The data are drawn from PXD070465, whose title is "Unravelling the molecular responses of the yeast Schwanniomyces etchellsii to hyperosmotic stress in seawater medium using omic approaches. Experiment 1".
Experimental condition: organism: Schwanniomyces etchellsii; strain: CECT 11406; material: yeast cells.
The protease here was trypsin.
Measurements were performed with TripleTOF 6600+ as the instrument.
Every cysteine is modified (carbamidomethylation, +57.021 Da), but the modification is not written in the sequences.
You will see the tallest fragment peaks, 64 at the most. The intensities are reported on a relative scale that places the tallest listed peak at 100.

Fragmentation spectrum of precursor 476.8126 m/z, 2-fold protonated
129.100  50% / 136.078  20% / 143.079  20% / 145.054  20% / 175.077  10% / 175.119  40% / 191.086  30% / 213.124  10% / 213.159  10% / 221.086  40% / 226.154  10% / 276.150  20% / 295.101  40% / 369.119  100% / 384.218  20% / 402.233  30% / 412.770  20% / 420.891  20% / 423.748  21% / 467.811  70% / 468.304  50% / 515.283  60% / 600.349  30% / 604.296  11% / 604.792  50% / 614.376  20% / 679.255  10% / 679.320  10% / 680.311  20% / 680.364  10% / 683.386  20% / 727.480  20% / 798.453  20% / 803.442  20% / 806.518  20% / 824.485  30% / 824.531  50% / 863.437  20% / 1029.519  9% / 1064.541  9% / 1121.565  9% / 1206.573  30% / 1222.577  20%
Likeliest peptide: KPLLVPGTK
Confidence: 0.99
Other possibilities: none
PTMs: none | Elemental formula: C45H81N11O11 | Share of listed intensity explained: 27% | Measured neutral mass: 951.611 Da
Peaks accounted for: b2 226.154, y4-18 384.218, y4 402.233, y8^2 412.770, p-18^2 467.811, p-17^2 468.304, y6 614.376, y7 727.480, b8 806.518, y8 824.531